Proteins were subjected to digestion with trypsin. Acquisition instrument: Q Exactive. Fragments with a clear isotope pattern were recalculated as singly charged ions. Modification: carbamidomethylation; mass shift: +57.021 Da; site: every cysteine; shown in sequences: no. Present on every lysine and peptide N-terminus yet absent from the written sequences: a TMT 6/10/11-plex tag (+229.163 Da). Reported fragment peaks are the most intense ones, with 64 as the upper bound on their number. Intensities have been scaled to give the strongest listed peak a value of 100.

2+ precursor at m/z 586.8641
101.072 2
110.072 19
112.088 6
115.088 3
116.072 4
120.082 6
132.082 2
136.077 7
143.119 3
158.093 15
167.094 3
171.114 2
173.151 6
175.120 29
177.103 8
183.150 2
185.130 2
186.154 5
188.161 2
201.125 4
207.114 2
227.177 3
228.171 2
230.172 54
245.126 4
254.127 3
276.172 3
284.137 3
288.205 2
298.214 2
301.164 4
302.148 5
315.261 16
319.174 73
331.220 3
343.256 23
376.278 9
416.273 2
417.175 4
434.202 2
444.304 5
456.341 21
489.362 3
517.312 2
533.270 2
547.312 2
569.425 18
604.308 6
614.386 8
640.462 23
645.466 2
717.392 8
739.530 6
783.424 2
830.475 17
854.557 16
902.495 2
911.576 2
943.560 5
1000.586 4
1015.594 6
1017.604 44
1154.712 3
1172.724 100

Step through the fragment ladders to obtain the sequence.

Precursor at m/z 586.8641 and 2+, hence neutral mass 1171.714 Da.

Beginning at water plus a proton (19.018), read the y ions from the C-terminus:
y1 175.120: +156.102 = R
y3 319.174: +144.054 = a gap, perhaps G + S
y4 434.202: +115.028 = D
y5 533.270: +99.068 = V
y6 604.308: +71.038 = A
y7 717.392: +113.084 = L/I
y8 830.475: +113.083 = L/I
Intact peptide (MH+) less the final y ion: 342.25 = L/I with the terminal +229.16

b series, read from the N-terminus, beginning at a proton (1.007):
b1 343.256: +342.249 = L/I with the terminal +229.16
b2 456.341: +113.085 = L/I
b3 569.425: +113.084 = L/I
b4 640.462: +71.037 = A
b5 739.530: +99.068 = V
b6 854.557: +115.027 = D
b7 911.576: +57.019 = G
The whole peptide (MH+ - H2O) lies 243.13 above the last b ion, matching a gap, perhaps R + S

From b 911.576, y 175.120 and the neutral mass: 87.03 = S

The peptide in the match is ILLAVDGSR, at 1171.713 Da by calculation. Caveat: nothing in these steps tells L from I.

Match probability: 0.99
Assigned peaks: y1 (175.120); y3 (319.174); y4 (434.202); y5 (533.270); y6 (604.308); y7 (717.392); y8 (830.475); b1 (343.256); b2 (456.341); b3 (569.425); b4 (640.462); b5 (739.530); b6 (854.557); b7 (911.576); y1-NH3 (158.093); y2-NH3 (245.126); y3-H2O (301.164); y3-NH3 (302.148); y4-NH3 (417.175); a1 (315.261); parent (1172.724); internal AV-CO (143.119); internal AV (171.114); internal LA (185.130); internal LL (227.177); internal LLA (298.214); imm. R-NH3 (112.088); whole tag (230.172)